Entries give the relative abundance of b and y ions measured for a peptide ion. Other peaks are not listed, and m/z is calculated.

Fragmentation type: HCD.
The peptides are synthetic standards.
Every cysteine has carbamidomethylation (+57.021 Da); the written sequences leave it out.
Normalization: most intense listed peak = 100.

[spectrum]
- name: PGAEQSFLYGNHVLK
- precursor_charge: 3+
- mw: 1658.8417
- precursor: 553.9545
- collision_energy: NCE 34
No.	peak_mz	abundance	Ion
1	147.113	29	y1
2	155.081	16	b2
3	226.119	20	b3
4	260.197	11	y2
5	305.687	1	y5²⁺
6	334.198	4	y6²⁺
7	355.161	44	b4
8	359.265	7	y3
9	415.730	16	y7²⁺
10	472.272	2	y8²⁺
11	483.220	38	b5
12	496.324	12	y4
13	545.806	8	y9²⁺
14	570.252	53	b6
15	610.367	10	y5
16	651.299	4	b12²⁺
17	667.389	72	y6
18	717.320	33	b7
19	830.452	100	y7
20	943.536	43	y8
21	993.468	3	b9
22	1090.604	14	y9
23	1164.532	5	b11
24	1177.636	7	y10

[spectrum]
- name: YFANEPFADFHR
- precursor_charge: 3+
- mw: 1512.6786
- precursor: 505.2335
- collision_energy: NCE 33
No.	peak_mz	abundance	Ion
1	175.119	52	y1
2	230.127	3	y3²⁺
3	311.139	14	b2
4	312.178	13	y2
5	323.159	5	y5²⁺
6	382.176	4	b3
7	396.693	3	y6²⁺
8	445.219	45	y7²⁺
9	459.246	45	y3
10	574.273	35	y4
11	625.262	11	b5
12	645.310	62	y5
13	792.379	38	y6
14	889.432	100	y7
15	1018.474	11	y8
16	1132.517	4	y9

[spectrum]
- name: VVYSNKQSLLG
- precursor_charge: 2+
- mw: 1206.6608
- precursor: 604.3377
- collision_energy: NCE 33
No.	peak_mz	abundance	Ion
1	189.123	63	y2
2	199.144	100	b2
3	362.207	10	b3
4	453.738	5	b8²⁺
5	510.280	3	b9²⁺
6	517.298	3	y5
7	563.282	5	b5
8	645.393	9	y6
9	759.436	13	y7
10	819.436	12	b7
11	846.468	22	y8
12	906.468	46	b8
13	1009.531	49	y9
14	1019.552	23	b9
15	1108.600	4	y10

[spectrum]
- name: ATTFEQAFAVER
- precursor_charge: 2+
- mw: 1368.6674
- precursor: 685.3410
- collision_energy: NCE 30
No.	peak_mz	abundance	Ion
1	173.092	15	b2
2	175.119	15	y1
3	274.140	7	b3
4	304.162	24	y2
5	403.230	13	y3
6	410.719	2	y7²⁺
7	421.208	5	b4
8	474.267	37	y4
9	548.775	5	y9²⁺
10	550.251	6	b5
11	621.336	59	y5
12	678.309	3	b6
13	692.373	76	y6
14	749.346	5	b7
15	820.431	100	y7
16	949.474	99	y8
17	1096.542	50	y9
18	1197.590	28	y10

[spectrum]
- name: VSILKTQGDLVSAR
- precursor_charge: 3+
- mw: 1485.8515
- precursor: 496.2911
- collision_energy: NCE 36
No.	peak_mz	abundance	Ion
1	175.119	14	y1
2	187.108	18	b2
3	246.156	4	y2
4	300.192	1	b3
5	333.188	27	y3
6	432.257	27	y4
7	537.799	30	y10²⁺
8	545.341	35	y5
9	594.341	14	y11²⁺
10	660.367	7	y6
11	694.399	9	y13²⁺
12	717.389	39	y7
13	845.448	40	y8
14	942.525	2	b9
15	946.495	100	y9
16	1074.590	22	y10
17	1187.674	6	y11